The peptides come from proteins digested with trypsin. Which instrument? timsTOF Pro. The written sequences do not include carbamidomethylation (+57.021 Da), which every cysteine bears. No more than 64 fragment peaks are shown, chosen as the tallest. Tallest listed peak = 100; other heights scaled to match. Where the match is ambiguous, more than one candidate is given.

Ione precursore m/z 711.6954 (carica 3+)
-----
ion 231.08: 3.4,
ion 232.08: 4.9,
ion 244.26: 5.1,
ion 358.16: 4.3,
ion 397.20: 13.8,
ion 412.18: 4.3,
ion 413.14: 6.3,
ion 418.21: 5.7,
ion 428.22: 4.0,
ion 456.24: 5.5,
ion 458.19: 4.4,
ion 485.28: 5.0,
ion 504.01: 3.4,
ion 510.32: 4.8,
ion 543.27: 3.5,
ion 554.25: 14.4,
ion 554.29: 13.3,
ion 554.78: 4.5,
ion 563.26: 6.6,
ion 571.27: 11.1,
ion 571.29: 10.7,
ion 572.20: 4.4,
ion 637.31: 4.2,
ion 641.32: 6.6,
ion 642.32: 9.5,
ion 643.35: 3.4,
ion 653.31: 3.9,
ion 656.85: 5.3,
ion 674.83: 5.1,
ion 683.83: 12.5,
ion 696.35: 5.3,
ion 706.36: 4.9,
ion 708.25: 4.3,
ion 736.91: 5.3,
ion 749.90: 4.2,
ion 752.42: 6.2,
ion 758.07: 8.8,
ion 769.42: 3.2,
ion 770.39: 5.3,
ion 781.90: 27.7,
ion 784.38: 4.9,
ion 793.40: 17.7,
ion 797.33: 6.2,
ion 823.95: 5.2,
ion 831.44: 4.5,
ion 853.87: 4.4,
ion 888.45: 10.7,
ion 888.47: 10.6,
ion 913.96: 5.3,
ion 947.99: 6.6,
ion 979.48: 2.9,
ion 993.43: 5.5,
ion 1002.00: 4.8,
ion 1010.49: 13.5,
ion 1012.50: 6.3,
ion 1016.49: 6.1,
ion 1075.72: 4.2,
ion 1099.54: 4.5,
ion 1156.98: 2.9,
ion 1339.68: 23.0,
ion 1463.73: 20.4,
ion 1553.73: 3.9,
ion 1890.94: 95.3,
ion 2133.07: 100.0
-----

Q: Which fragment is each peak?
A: 2133.07 precursor, 1890.94 y16, 781.90 y13++, 1463.73 y12, 793.40 y6, 554.25 b5-NH3, 397.20 y6++, 1010.49 y17++, 554.29 y9++, 571.27 b5, 888.45 y15++, 418.21 y3-NH3, 696.35 y5, 485.28 y4-CH4SO, 784.38 b14-NH3++, 1002.00 y17-NH3++, 831.44 y14++, 458.19 int EDNV, 358.16 b3, 749.90 y13-CH4SO++, 653.31 b6-NH3, 769.42 b7, 979.48 y8

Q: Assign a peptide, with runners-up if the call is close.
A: LEDNVVVQEKGEPFNLM[Oxidation]R
ID confidence: 99%
Also possible: none

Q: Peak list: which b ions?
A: b3, b5 and b7.

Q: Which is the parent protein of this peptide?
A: Xaa-Pro aminopeptidase (BKM63_04625, A0A1J7CPI7), residues 398 to 415 (other genes whose proteins hold it: 1).

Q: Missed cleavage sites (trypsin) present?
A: 1 missed, following K10.